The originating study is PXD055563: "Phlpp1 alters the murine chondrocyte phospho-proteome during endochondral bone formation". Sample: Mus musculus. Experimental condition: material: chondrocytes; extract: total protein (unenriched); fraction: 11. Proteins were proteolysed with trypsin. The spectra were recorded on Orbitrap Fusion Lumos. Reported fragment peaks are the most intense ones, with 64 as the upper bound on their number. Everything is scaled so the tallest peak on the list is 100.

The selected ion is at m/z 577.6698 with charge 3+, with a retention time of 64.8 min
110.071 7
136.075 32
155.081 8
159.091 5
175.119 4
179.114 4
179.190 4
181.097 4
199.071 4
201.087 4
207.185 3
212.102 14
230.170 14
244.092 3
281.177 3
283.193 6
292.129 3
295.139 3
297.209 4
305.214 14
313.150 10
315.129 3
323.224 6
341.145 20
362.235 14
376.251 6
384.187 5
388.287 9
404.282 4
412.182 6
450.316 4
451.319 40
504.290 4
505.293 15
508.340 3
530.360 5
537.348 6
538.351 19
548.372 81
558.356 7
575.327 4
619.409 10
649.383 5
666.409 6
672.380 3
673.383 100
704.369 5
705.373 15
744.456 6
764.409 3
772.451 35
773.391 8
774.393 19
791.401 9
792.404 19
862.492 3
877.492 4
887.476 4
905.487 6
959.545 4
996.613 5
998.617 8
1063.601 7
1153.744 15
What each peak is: 155.08 = int(PG), 201.09 = int(EA), 212.10 = int(PGG), 244.09 = int(GGE), 305.21 = tag ion, 315.13 = int(GGEA), 341.15 = int(PGGE), 362.24 = b1, 412.18 = int(PGGEA), 451.32 = y1, 530.36 = a3, 548.37 = y2, 558.36 = b3, 619.41 = y3, 673.38 = b4, 744.46 = a5, 772.45 = b5, 862.49 = y6, 959.55 = y7
Match: [TMTpro]-GPVDVPGGEAPK[TMTpro] 0.99
Chemical formula: C65[13C]14H129N15[15N]4O23 | Theoretical neutral mass: 1729.9860 Da | Precursor error: +0.9 ppm | From protein: Solute carrier family 38 member 10 (Slc38a10, Q5I012) | Position in protein: 461-472 | Neutral mass: 1729.988 Da | Order taken from the database: P2-V3, G7-E9
Apparently also in the isolation window: [TMTpro]-AEAESLYQSK[TMTpro] (3+), giving 505.29 = b2, 538.35 = y2, 666.41 = y3, 705.37 = b4, 792.40 = b5, 905.49 = b6